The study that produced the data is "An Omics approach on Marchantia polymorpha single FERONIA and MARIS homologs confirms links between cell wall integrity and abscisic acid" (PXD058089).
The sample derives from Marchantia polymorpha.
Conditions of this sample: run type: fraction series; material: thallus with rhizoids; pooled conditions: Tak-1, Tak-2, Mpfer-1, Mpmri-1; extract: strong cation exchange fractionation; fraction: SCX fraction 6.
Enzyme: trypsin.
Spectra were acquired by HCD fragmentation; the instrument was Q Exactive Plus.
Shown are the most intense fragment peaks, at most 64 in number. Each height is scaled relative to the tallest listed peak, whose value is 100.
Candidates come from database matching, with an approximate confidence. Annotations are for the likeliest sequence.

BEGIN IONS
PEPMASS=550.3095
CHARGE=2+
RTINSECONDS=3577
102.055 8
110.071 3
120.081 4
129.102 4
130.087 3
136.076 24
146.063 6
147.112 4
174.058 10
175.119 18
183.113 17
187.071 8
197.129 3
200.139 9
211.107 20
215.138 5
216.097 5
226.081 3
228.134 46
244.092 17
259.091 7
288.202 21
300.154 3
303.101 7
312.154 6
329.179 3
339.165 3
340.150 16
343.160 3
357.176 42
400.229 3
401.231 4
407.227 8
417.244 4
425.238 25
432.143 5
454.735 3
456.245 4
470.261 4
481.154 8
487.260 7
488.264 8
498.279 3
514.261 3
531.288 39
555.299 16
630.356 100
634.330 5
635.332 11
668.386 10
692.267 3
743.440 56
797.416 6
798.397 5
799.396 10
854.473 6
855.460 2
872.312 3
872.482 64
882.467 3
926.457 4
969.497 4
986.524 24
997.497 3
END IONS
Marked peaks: 175.119: y1 +R, 288.202: y2 +I, 417.244: y3 +E, 531.288: y4 +N, 630.356: y5 +V, 743.440: y6 +I, 872.482: y7 +E, 986.524: y8 +N, 228.134: b2 +LN, 357.176: b3 +E, 470.261: b4 +I, 514.261: y4-NH3, 854.473: y7-H2O, 855.460: y7-NH3, 969.497: y8-NH3, 211.107: b2-NH3, 339.165: b3-H2O, 340.150: b3-NH3, 200.139: a2, 329.179: a3, 216.097: internal NE-CO, 226.081: internal NE-H2O, 244.092: internal NE, 343.160: internal VNE, 456.245: internal NEIV, 102.055: E immonium
Best match: LNEIVNEIR
Confidence: confident
Could also be: none
Elemental formula: C47H82N14O16
Monoisotopic mass: 1098.6033 Da
Error: +1.0 ppm
Share of listed intensity explained: 67%
Bond coverage: 8 of 8
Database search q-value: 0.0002
Order taken from the database: none
Probably co-isolated: EGLYFSGPAR, 2+, precursor 548.77. Ions: 187.071: b2, 300.154: b3, 400.229: y4, 487.260: y5, 634.330: y6